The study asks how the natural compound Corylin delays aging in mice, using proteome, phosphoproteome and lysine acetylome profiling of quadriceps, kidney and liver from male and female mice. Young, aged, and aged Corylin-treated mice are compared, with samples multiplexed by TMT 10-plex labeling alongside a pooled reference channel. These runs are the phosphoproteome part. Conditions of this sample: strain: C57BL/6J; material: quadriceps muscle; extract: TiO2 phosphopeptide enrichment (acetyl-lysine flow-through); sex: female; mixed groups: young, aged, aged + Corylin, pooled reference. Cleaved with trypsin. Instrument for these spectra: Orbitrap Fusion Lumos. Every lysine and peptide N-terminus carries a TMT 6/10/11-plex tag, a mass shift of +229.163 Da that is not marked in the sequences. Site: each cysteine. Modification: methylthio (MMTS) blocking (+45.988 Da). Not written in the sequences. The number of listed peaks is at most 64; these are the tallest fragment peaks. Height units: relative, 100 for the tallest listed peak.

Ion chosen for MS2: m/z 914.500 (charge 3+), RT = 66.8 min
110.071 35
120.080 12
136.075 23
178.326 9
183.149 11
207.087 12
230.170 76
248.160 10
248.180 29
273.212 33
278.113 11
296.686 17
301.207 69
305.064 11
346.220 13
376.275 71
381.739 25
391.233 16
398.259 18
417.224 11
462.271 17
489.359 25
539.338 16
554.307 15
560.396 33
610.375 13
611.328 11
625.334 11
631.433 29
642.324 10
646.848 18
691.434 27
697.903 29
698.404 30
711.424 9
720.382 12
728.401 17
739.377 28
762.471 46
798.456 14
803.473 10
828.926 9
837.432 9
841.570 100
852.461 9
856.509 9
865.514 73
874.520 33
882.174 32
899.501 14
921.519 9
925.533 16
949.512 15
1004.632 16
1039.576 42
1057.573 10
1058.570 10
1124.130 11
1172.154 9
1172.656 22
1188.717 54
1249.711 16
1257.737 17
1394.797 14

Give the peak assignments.
376.275 = y1+ +K; 489.359 = y2+ +I; 560.396 = y3+ +A; 631.433 = y4+ +A; 841.570 = y6+ +PL; 1004.632 = y7+ +Y; 1188.717 = y9+ +PS; 301.207 = b1+ +A; 398.259 = b2+ +P; 691.434 = b5+ +PPV; 762.471 = b6+ +A; 925.533 = b7+ +Y; 1039.576 = b8+ +N; 1249.711 = b10+ +PI; 1257.737 = y10-H3PO4+; 1394.797 = y11-H3PO4+; 697.903 = y11-H3PO4++; 1172.154 = y20-H3PO4++; 728.401 = b12-H3PO4++; 273.212 = a1+; 278.113 = internal-YN; 305.064 = internal-HS[Phospho]; 391.233 = internal-PPPV; 462.271 = internal-PPPVA; 625.334 = internal-PPPVAY; 642.324 = internal-PPVAYN; 110.071 = imm. H; 136.075 = imm. Y; 230.170 = cleaved tag; 698.404 = y11-H3PO4++ isotope; 1172.656 = y20-H3PO4++ isotope

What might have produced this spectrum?
APPPVAYNPIHS[Phospho]PSYPLAAIK
Confidence in the match: 0.99